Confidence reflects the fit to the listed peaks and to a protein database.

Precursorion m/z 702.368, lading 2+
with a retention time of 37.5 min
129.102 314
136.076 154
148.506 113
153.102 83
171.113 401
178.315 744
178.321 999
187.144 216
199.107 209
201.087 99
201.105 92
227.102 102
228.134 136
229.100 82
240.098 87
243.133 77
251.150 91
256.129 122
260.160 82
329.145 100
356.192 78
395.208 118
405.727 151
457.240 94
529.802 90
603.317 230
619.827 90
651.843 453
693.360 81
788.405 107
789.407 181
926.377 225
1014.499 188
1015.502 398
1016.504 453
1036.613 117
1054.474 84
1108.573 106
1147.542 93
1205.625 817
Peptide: TPPGTSARNVKEF (strong)
Chemical formula: C61H98N18O20
Matched intensity: 30%
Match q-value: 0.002
Protein match: IgGFc-binding protein (FCGBP, Q9Y6R7)
Position in protein: 147-159
Precursor neutral mass: 1402.721 Da
Fragment annotation: a2 171.113, b2 199.107, PGT internal 256.129, y11(2+) 603.317, b12(2+) 619.827, y12(2+) 651.843, parent-H2O(2+) 693.360, y10 1108.573, y11 1205.625

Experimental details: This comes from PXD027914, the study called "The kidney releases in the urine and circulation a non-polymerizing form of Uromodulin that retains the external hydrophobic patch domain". Taxonomy: Homo sapiens. Experimental condition: method: Orbitrap Fusion Lumos, chymotrypsin digest, EThcD. Digested with chymotrypsin. Fragmentation was done with HCD.